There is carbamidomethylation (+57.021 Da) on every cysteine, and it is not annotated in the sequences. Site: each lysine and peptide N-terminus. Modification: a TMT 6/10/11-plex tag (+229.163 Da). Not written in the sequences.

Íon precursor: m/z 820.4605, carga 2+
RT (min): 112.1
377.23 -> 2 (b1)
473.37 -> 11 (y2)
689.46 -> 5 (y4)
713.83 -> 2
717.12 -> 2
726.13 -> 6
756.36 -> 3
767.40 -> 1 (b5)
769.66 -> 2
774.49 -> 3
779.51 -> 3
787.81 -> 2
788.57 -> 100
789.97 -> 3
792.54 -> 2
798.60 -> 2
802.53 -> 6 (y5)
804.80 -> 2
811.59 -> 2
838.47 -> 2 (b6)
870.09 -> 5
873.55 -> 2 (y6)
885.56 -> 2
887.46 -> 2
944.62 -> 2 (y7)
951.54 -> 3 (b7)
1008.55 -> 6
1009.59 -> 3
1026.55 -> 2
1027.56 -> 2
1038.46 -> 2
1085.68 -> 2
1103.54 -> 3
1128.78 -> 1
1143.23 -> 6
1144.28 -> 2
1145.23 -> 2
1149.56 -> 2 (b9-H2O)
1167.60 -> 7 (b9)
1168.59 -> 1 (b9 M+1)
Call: FATM[Oxidation]AAISEPK
Est. probability: 99%
Modifications: oxidation on M4
Error: +0.5 ppm
Backbone bonds with an ion: 6 of 10
Species: Mus musculus
Measured neutral mass: 1638.906 Da
Cleavage: one end was not made by the enzyme
Order taken from the database: A2-M4, S8-E9, P10-K11

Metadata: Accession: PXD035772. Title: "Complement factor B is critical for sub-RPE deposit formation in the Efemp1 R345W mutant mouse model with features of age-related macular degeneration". The specimen is from Mus musculus. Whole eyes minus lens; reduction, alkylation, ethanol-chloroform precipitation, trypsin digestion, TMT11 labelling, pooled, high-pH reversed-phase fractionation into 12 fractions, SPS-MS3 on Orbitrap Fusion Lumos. Digestion: trypsin. Spectra from Orbitrap Fusion Lumos, fragmentation method CID. Fragment m/z values are accurate only to about 0.5.